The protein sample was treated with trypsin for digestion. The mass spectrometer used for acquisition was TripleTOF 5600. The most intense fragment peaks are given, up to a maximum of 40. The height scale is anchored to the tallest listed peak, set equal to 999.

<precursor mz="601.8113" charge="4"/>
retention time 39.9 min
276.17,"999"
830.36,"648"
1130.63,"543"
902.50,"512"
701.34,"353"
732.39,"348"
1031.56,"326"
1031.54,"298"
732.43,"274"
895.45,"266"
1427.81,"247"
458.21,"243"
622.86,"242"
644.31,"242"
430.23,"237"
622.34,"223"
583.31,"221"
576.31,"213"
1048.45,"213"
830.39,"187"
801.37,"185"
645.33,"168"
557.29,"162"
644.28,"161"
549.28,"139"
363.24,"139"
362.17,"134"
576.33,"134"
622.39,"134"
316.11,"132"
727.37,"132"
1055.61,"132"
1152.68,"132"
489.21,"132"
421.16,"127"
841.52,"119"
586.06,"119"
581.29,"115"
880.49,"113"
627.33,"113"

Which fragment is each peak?
276.17  y2
576.31  y5
732.39  y7
902.50  y9
1031.54  y10
1130.63  y11
622.34  y12++
1427.81  y14
458.21  b4
644.31  b6
701.34  b7
830.36  b8
489.21  b9++
1048.45  b10
557.29  y11-NH3++

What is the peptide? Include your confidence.
GREDVSGEM[Oxidation]ALLVEGLGVGKDTR (0.99)

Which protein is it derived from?
Hexose transporter (LOC100285573, B6U6U2, Zea mays), residues 210 to 232; the same sequence is also encoded elsewhere (other genes: 2).